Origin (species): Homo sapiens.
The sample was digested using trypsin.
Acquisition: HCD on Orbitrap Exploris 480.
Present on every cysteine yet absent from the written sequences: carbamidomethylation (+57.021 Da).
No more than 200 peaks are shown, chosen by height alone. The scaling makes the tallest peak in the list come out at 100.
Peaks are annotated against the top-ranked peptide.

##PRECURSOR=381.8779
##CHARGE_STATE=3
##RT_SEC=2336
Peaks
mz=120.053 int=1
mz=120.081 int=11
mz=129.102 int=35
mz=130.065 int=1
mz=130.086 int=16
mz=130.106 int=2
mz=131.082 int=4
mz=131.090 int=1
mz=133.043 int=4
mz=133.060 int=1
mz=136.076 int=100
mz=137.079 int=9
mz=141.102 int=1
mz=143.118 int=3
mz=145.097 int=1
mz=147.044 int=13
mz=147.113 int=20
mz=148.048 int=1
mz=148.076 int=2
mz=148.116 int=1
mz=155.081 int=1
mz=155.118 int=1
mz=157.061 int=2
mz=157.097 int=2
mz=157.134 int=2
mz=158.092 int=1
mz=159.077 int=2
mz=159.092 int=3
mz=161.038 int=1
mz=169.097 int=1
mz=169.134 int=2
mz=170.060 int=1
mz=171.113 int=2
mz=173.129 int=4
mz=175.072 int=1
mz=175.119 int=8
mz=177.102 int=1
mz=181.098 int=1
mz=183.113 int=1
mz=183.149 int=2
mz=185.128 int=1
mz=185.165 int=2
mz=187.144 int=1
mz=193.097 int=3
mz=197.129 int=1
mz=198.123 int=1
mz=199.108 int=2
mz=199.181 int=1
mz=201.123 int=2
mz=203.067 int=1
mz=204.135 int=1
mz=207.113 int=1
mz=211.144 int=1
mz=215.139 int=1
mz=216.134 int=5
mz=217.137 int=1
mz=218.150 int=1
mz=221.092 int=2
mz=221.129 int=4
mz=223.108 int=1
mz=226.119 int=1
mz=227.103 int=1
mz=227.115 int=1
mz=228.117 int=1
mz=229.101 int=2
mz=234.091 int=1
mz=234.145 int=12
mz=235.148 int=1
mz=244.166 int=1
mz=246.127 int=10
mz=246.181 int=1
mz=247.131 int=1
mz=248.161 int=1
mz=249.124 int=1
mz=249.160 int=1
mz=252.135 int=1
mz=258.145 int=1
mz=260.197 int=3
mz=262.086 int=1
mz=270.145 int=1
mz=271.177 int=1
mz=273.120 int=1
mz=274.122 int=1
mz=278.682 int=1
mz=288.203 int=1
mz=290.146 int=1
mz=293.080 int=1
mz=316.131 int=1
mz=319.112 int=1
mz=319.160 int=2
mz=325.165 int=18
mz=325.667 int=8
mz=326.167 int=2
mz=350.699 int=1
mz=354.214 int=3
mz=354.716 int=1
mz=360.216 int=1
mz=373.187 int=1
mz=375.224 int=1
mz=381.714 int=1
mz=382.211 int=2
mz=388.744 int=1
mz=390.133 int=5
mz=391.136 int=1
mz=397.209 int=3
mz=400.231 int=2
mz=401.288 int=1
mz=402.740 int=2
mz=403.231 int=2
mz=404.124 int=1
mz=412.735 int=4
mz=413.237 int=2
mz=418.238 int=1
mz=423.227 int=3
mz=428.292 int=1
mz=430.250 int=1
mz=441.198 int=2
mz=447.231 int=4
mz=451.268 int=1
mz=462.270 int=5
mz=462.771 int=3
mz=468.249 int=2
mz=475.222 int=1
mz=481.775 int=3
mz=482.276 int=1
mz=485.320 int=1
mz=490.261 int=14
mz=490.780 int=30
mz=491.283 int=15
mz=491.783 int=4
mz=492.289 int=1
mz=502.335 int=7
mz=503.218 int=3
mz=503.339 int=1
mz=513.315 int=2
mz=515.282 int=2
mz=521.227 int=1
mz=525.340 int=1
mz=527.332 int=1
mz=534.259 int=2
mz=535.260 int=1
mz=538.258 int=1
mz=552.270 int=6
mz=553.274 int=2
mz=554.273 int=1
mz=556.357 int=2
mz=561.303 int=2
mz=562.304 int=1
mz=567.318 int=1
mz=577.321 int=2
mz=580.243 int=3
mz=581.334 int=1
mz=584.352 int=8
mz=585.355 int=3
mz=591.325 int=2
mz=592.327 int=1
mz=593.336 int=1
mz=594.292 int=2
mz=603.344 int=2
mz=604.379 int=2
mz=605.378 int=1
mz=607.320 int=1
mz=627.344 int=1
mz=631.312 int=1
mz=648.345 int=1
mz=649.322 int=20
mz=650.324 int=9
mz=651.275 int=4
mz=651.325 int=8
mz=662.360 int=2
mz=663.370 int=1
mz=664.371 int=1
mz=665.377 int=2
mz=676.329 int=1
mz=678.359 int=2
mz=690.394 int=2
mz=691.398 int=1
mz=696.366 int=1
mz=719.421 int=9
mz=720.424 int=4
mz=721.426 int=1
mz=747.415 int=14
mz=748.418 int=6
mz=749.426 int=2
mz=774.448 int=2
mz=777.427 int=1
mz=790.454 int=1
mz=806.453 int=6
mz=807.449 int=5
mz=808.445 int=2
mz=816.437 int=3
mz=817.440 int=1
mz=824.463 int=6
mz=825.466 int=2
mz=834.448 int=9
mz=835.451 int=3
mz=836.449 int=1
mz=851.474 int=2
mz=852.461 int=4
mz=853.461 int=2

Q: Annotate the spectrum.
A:
129.102	y1-H2O
130.086	y1-NH3
130.106	y1-H2O iso1
131.090	y1-NH3 iso1
136.076	imm. Y
137.079	imm. Y iso1
147.113	y1
148.116	y1 iso1
157.097	int GV
157.134	int IA-CO
185.128	int IA
193.097	a2
199.108	y3 2+
216.134	y2-H2O
217.137	y2-H2O iso1
221.092	b2
234.145	y2
235.148	y2 iso1
360.216	y6-H2O 2+
397.209	y3
400.231	int GVSR
412.735	y7 2+
413.237	y7 2+ iso1
447.231	b8-NH3 2+
462.270	y8 2+
462.771	y8 2+ iso1
468.249	y4
481.775	y9-H2O 2+
482.276	y9-H2O 2+ iso1
490.780	y9 2+
491.283	y9 2+ iso1
491.783	y9 2+ iso2
492.289	y9 2+ iso3
581.334	y5
719.421	y6-H2O
720.424	y6-H2O iso1
721.426	y6-H2O iso2
747.415	b7
748.418	b7 iso1
749.426	b7 iso2
806.453	y7-H2O
807.449	y7-H2O iso1
808.445	y7-H2O iso2
824.463	y7
825.466	y7 iso1

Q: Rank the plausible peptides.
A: YGVSRIAYSK
Assignment confidence: 0.99
Not ruled out: none

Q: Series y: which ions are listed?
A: y1, y2, y3, y4, y5, y7, y8 and y9.